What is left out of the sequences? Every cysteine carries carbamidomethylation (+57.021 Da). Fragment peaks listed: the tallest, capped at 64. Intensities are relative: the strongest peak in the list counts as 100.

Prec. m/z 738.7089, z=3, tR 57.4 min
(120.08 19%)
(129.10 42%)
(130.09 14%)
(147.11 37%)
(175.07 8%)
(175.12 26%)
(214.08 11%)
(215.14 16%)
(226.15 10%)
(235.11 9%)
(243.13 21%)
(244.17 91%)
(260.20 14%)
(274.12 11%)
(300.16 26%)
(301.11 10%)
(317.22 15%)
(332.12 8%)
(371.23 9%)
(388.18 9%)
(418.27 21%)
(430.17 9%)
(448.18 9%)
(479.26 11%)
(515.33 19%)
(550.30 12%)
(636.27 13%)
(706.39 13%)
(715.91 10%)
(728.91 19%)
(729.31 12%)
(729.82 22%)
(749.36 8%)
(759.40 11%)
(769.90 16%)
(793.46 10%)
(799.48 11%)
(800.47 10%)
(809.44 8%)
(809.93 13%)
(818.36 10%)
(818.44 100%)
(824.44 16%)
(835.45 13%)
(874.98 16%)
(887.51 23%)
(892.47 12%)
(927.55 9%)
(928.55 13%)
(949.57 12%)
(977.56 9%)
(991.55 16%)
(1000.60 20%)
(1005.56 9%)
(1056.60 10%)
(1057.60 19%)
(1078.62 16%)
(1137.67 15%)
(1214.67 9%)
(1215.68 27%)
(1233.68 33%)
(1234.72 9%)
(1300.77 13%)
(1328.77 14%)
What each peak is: 175.12 [y1] | 515.33 [y4] | 759.40 [y6] | 769.90 [y13(2+)] | 175.07 [b2] | 214.08 [b3-18] | 301.11 [b4-18] | 448.18 [b5-18] | 371.23 [LKE internal] | 636.27 [PSANEH internal] | 120.08 [imm. F]
Candidate: SSGSFLPSANEHLKEDLNLR
Assignment confidence: very likely
Modified residues: none
Molecular formula: C95H152N28O33
Monoisotopic mass: 2213.1077 Da
Error: -1.3 ppm
Protein: Glutaredoxin-3 (GLRX3, O76003)
Residues: 117-136
Species: Homo sapiens
Residues whose order the peaks leave open: G3-P7, S8-K14, E15-D16, L17-L19

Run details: Sample species: Homo sapiens. Experimental condition: clinical group: histologically normal; time: fetal; material: gut; extract: basic reversed-phase peptide fractionation; method: basic reversed-phase fractionation, LTQ Orbitrap Elite; fraction: 11. Fragmentation method: HCD.